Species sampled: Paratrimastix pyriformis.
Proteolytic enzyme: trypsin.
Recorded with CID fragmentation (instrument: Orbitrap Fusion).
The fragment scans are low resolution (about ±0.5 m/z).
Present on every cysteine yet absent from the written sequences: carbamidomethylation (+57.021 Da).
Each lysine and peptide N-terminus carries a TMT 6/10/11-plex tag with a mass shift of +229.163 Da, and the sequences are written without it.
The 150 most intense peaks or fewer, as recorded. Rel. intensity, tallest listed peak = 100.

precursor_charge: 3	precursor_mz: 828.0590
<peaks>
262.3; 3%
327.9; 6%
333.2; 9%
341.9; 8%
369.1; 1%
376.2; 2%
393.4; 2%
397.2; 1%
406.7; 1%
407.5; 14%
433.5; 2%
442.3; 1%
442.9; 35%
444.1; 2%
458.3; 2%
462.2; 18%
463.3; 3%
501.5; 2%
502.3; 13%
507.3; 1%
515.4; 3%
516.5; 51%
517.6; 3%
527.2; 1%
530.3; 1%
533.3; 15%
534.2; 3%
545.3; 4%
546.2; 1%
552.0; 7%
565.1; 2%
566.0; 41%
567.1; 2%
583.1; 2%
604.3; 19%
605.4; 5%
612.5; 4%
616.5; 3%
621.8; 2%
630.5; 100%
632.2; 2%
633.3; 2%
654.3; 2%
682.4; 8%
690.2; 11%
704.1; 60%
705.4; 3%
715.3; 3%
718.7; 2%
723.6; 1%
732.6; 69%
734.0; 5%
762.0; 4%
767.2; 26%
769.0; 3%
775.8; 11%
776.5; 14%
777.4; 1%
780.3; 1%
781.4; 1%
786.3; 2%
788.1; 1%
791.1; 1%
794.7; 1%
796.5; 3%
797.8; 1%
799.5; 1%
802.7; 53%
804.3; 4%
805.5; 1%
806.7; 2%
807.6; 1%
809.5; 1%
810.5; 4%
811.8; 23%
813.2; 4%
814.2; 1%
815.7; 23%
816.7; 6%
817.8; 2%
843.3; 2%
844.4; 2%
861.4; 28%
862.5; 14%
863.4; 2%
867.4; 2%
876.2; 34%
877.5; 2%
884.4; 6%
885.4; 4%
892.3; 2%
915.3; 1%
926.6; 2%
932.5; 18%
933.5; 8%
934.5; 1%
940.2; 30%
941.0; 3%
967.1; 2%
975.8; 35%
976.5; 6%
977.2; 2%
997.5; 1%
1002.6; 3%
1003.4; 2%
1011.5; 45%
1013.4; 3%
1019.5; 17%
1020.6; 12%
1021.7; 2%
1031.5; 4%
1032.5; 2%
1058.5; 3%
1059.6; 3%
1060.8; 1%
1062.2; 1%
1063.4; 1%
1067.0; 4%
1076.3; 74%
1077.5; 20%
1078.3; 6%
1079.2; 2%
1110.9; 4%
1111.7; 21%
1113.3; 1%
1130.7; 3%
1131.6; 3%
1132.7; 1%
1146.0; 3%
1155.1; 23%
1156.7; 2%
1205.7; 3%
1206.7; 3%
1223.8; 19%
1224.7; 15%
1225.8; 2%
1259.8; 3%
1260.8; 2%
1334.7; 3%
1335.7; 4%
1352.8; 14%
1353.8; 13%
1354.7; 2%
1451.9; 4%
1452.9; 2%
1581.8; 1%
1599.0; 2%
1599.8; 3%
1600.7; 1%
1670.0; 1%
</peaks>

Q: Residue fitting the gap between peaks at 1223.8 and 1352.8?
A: The observed gap, 129.0, agrees with the residue mass of glutamate (E), 129.0.

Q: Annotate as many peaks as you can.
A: 262.3 is y2, 333.2 is y3, 462.2 is y4, 533.3 is y5, 604.3 is y6, 861.4 is y8, 932.5 is y9, 1019.5 is y10, 1223.8 is y12, 612.5 is y12 2+, 1352.8 is y13, 545.3 is b3, 682.4 is b4, 341.9 is b4 2+, 407.5 is b5 2+, 884.4 is b6, 442.9 is b6 2+, 1031.5 is b7, 516.5 is b7 2+, 1130.7 is b8, 566.0 is b8 2+, 630.5 is b9 2+, 704.1 is b10 2+, 732.6 is b11 2+, 775.8 is b12 2+, 811.8 is b13 2+, 876.2 is b14 2+, 940.2 is b15 2+, 975.8 is b16 2+, 767.2 is b12-H2O 2+ or b12-NH3 2+, 463.3 is y4 13C, 534.2 is y5 13C, 546.2 is b3 13C, 605.4 is y6 13C, 862.5 is y8 13C, 885.4 is b6 13C, 933.5 is y9 13C, 1020.6 is y10 13C, 1032.5 is b7 13C, 1224.7 is y12 13C, 1353.8 is y13 13C

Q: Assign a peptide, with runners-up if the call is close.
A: NNSHMAFVEFGSAEQAAEASR
Match probability: 99%
Not ruled out: none found

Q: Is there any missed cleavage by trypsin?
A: No, none.

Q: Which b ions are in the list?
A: b3, b4, b5, b6, b7, b8, b9, b10, b11, b12, b13, b14, b15 and b16.

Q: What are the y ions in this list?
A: y2, y3, y4, y5, y6, y8, y9, y10, y12 and y13.